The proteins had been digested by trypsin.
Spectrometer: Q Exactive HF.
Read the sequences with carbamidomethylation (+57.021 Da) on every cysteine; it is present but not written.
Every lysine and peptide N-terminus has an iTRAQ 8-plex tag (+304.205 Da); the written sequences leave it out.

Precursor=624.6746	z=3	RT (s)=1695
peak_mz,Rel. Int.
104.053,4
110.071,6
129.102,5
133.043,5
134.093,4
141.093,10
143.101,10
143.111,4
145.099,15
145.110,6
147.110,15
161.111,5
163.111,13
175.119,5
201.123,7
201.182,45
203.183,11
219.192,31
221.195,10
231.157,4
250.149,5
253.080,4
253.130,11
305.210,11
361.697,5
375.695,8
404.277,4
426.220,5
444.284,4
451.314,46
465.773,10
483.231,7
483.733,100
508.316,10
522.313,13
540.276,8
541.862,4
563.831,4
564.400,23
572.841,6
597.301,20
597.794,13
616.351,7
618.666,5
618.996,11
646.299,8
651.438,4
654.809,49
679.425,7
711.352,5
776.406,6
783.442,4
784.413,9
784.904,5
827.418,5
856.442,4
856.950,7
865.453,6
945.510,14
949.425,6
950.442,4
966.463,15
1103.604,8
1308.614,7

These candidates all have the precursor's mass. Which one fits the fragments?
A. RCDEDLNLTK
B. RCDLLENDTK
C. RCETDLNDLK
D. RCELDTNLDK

C
The counts of b and y ions that match are 3 for A, 3 for B, 13 for C and 7 for D.

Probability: 0.99
Interpreted peaks: {"y1": 451.314, "y2": 564.400, "y3": 679.425, "b1++": 231.157, "b3++": 375.695, "b4++": 426.220, "b5": 966.463, "b5++": 483.733, "b6++": 540.276, "b7++": 597.301, "b8": 1308.614, "b8++": 654.809, "b9++": 711.352, "b5-NH3": 949.425, "b8-NH3++": 646.299, "p-H2O+++": 618.666, "p-NH3+++": 618.996, "C(cam) immonium": 133.043, "tag ion": 305.210}